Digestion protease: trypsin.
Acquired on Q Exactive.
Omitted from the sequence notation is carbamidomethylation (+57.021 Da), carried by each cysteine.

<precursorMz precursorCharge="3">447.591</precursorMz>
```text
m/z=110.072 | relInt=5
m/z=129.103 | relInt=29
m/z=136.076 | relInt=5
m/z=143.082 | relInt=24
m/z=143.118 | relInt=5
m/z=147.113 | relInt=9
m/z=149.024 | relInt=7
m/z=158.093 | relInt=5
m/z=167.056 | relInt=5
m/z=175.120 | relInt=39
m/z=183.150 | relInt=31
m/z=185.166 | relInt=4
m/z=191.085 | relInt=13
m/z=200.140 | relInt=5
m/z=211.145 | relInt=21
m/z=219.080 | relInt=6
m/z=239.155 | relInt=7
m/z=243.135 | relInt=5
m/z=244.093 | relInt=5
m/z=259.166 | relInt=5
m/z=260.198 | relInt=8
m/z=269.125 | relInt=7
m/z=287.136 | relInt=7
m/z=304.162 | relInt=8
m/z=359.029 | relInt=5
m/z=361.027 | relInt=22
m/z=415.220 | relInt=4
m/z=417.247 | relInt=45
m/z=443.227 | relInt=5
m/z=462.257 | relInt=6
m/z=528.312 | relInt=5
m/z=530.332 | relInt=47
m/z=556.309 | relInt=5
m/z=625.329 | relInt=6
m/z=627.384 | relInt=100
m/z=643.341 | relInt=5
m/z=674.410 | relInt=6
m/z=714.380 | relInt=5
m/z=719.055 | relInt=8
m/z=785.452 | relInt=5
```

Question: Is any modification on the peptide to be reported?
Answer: No modifications to list.

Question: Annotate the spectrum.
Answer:
  175.120 y1 +R
  304.162 y2 +E
  417.247 y3 +I
  530.332 y4 +L
  627.384 y5 +P
  785.452 y7 +SA
  200.140 b2 +AK
  443.227 b5 +ADG
  556.309 b6 +L
  643.341 b7 +S
  714.380 b8 +A
  158.093 y1-17
  287.136 y2-17
  625.329 b7-18
  528.312 a6
  183.150 internal PL-28
  211.145 internal PL
  243.135 internal IE
  244.093 internal ADG

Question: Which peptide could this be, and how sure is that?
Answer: AKADGLSAPLIER
Conf.: 0.98